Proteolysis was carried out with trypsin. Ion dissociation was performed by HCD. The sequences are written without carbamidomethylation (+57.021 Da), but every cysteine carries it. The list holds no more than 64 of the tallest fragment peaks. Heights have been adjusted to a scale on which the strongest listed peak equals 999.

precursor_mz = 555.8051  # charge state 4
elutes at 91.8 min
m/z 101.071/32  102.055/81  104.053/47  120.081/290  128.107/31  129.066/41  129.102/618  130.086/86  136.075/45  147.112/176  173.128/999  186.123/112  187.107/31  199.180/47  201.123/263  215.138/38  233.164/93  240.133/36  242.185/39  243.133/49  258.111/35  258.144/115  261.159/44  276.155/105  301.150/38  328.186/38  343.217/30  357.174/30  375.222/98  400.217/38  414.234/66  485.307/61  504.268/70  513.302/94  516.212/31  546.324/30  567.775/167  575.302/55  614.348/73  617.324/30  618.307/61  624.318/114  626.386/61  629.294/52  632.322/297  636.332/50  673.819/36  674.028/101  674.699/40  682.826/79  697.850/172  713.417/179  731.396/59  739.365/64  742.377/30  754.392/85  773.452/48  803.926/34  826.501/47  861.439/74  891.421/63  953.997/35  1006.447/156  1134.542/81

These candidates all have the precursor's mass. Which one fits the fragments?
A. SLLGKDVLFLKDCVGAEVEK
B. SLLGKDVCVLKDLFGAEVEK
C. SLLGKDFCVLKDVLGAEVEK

A = SLLGKDVLFLKDCVGAEVEK. Tally of matched b and y ions: 24 for A, 16 for B and 14 for C.

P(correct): 0.99
Peaks accounted for: internal GA-CO at 101.07 | imm. E at 102.06 | imm. F at 120.08 | internal GA at 129.07 | y1-H2O at 129.10 | y1-NH3 at 130.09 | y1 at 147.11 | a2 at 173.13 | internal GK at 186.12 | b2 at 201.12 | internal LF-CO at 233.16 | internal LK at 242.19 | y2-H2O at 258.14 | internal LF at 261.16 | y2 at 276.16 | internal GKD at 301.15 | internal DVL at 328.19 | internal VGAE at 357.17 | y3 at 375.22 | internal GKDV at 400.22 | internal LGKD at 414.23 | y4 at 504.27 | y10 2+ at 567.78 | y5 at 575.30 | b6 at 614.35 | y16 3+ at 617.32 | y11 2+ at 624.32 | y6 at 632.32 | y17 3+ at 636.33 | y18 3+ at 674.03 | y12 2+ at 697.85 | b7 at 713.42 | y7 at 731.40 | y13 2+ at 754.39 | y14 2+ at 803.93 | b8 at 826.50 | y15 2+ at 861.44 | y8 at 891.42 | y17 2+ at 954.00 | y9 at 1006.45 | y10 at 1134.54